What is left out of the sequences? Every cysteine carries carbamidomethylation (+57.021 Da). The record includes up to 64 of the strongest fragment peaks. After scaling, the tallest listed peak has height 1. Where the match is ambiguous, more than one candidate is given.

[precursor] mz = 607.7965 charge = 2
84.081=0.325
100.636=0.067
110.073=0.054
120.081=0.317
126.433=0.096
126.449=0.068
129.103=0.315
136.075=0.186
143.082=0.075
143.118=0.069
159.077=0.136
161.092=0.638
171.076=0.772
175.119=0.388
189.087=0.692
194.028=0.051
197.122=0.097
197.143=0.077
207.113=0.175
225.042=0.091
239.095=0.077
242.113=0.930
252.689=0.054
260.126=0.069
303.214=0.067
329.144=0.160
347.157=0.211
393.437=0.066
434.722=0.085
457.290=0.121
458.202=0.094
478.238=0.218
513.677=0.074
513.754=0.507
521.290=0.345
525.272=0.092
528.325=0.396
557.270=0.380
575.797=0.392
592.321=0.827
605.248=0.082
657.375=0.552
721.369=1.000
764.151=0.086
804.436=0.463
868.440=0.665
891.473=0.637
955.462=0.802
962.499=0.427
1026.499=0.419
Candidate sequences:
1) TSASFEAAM[+15.9949]KR 99%
Modifications: oxidation on M9
Theoretical neutral mass: 1213.5761 Da
Error: +1.9 ppm
Backbone bonds with an ion: 9 of 10
Protein: Pyrimidine-specific carbamoyl phosphate synthase-aspartate carbamoyl transferase (SMACR_00930, A0A8S8ZWV7)
Location: 1582-1592
Organism: Sordaria macrospora
Annotated peaks: 721.369 is y6+ | 242.113 is b3-H2O+ | 592.321 is y5+ | 955.462 is y8+ | 171.076 is b2-H2O+ | 189.087 is b2+ | 868.440 is y7+ | 161.092 is a2+ | 891.473 is y8-CH4SO+ | 513.754 is y9++ | 804.436 is y7-CH4SO+ | 1026.499 is y9+ | 528.325 is y5-CH4SO+ | 575.797 is prec-CH4SO++ | 175.119 is y1+ | 557.270 is y10++ | 521.290 is y4+ | 84.081 is immonium K-NH3 | 120.081 is immonium F | 478.238 is y8++ | 347.157 is b4+ | 329.144 is b4-H2O+ | 159.077 is SA internal | 457.290 is y4-CH4SO+ | 525.272 is y10-CH4SO++ | 434.722 is y7++ | 605.248 is b6-H2O+ | 143.082 is AA internal | 260.126 is b3+ | 303.214 is y2+

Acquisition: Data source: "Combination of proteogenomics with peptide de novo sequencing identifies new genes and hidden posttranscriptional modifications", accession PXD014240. Taxon: Sordaria macrospora. The sample: strain: R19027 (wild type); genotype: wild type; genome: PRJNA391581; material: mycelium; time: 7 days; medium: BMM liquid medium; method: trypsin digestion, pH 8. Proteins were cut into peptides with trypsin.